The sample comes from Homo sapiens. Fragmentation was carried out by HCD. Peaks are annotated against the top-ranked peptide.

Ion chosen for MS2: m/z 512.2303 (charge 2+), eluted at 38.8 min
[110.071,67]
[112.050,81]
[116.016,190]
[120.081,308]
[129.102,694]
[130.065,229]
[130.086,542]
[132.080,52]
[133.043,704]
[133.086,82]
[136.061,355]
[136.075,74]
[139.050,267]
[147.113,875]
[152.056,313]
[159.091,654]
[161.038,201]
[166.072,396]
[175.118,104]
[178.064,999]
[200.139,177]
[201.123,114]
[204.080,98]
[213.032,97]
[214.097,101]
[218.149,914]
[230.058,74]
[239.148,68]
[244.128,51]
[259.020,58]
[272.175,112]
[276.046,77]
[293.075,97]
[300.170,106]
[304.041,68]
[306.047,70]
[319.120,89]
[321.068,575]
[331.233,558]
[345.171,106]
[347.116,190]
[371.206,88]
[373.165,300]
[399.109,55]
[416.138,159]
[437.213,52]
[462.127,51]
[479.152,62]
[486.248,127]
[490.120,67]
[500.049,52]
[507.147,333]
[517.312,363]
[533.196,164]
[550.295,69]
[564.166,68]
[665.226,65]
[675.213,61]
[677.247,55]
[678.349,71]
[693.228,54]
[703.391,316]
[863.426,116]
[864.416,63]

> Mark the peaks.
y1	147.113
y2	218.149
y3	331.233
y4	517.312
y5	703.391
y6	863.426
b2	321.068
b3	507.147
b4	693.228
y1-18	129.102
y1-17	130.086
y2-18	200.139
y2-17	201.123
b4-18	675.213
a1	133.043
a2	293.075
a3	479.152
internal-WL-28	272.175
internal-WL	300.170
internal-C[+57.0215]W-28	319.120
internal-WW-28	345.171
internal-C[+57.0215]W	347.116
internal-WLA	371.206
internal-WW	373.165
internal-WWL	486.248
internal-C[+57.0215]WW	533.196
W immonium	159.091

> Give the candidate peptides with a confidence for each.
C[+57.0215]C[+57.0215]WWLAK (99%)

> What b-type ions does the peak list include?
b2, b3 and b4.